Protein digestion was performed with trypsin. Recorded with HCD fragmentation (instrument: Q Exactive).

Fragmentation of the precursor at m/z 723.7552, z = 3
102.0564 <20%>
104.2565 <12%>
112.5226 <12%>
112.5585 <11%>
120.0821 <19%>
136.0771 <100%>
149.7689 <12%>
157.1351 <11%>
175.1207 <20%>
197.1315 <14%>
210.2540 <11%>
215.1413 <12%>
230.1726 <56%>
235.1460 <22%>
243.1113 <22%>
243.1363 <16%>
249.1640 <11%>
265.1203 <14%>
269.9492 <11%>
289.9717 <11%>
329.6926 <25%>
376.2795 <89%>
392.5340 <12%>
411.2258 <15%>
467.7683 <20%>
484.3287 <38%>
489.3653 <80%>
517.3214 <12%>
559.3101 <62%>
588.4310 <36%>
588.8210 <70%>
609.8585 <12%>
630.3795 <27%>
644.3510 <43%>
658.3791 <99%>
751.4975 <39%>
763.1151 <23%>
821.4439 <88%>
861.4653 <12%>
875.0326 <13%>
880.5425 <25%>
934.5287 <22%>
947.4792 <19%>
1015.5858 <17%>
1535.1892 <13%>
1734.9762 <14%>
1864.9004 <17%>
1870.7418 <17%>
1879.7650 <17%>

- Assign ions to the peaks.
  imm. E (102.06); imm. Y (136.08); LE-CO internal (215.14); intact tag (230.17); GNA internal (243.11); LE internal (243.14); y1 (376.28); y2 (489.37); b4 (559.31); y3 (588.43); y9-NH3 2+ (609.86); a5 (630.38); b5 (658.38); y4 (751.50); b6 (821.44); y5 (880.54); b7 (934.53)

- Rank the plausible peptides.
  [TMT6plex]-GGSQVYIGNALEYVLK[TMT6plex], 99%

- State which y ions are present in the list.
  y1, y2, y3, y4 and y5.

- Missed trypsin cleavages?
  Missed cleavages: none.

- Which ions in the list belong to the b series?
  b4, b5, b6 and b7.

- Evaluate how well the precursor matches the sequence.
  +8.8 ppm, based on a calculated m/z of 723.7488.